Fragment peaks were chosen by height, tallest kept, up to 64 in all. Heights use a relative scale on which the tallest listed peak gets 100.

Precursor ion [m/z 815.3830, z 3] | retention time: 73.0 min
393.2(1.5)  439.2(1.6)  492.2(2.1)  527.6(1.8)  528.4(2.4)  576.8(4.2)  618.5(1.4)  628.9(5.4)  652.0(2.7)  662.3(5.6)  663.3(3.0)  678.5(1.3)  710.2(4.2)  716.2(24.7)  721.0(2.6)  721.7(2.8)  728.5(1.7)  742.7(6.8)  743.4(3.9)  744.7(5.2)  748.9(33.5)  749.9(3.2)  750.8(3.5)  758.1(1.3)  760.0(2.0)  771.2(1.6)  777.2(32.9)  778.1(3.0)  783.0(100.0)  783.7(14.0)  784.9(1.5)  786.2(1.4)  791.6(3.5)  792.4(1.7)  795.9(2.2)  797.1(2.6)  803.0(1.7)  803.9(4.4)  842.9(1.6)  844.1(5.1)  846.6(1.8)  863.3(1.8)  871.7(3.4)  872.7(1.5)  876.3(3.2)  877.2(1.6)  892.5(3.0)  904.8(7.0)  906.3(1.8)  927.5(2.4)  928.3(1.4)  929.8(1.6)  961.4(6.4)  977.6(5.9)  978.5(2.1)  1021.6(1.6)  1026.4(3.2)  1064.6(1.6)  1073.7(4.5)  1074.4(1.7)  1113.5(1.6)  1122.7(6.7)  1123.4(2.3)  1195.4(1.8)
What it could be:
1) SLPELDRDKSDS(ph)ETEGLVFAR (favoured)
2) SLPELDRDKS(ph)DSETEGLVFAR (outside chance)
Protein match: Erythrocyte membrane protein band 4.1 like 1 (Epb41l1, E9PV14); Location: 1316-1336; Measured neutral mass: 2443.127 Da
Identified fragments for the first candidate:
492.2	y4
628.9	b11^2
662.3	y6
716.2	y19-H3PO4^3 or y18^3
748.9	y19^3
760.0	y13^2
777.2	b13^2
783.0	prec-H3PO4^3
791.6	y7
792.4	y7 iso1
871.7	b16-H3PO4^2
892.5	y8
977.6	b18-H3PO4^2
1073.7	y19-H3PO4^2
1122.7	y19^2

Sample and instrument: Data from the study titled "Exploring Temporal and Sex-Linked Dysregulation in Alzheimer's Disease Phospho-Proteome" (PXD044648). The biological material was derived from Mus musculus. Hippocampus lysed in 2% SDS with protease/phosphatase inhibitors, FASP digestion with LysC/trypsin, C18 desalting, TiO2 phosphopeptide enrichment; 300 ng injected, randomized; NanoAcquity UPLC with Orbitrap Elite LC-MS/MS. Sample details: material: hippocampus; time: 9 months of age; extract: TiO2-enriched phosphopeptides. The digest was prepared with trypsin. Fragmentation by CID; spectra measured on LTQ Orbitrap Elite. Low-resolution MS/MS; allow 0.5 m/z on fragment masses.